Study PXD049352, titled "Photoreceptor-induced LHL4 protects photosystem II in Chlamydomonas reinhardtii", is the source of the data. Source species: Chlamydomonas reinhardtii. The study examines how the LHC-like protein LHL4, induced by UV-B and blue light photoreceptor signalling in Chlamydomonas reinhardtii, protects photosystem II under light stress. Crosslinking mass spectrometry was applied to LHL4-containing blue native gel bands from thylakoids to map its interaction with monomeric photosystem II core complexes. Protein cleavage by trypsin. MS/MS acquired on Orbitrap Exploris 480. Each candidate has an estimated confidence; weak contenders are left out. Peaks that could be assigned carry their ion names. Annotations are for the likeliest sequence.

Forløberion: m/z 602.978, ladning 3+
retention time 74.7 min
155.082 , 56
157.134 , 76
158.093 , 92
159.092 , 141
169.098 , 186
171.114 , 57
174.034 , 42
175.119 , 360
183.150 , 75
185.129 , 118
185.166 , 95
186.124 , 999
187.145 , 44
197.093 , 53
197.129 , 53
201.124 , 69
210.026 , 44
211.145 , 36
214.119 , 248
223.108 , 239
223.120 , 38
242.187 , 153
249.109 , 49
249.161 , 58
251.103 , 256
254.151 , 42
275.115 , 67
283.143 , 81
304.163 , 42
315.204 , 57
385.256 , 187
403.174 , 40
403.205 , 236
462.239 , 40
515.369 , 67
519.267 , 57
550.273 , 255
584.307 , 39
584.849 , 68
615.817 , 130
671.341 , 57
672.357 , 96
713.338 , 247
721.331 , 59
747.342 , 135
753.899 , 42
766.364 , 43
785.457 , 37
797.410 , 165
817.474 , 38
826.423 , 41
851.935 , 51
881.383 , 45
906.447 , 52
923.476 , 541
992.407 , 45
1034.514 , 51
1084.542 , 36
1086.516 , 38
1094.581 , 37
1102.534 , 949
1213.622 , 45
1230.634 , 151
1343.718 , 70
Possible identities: no confident match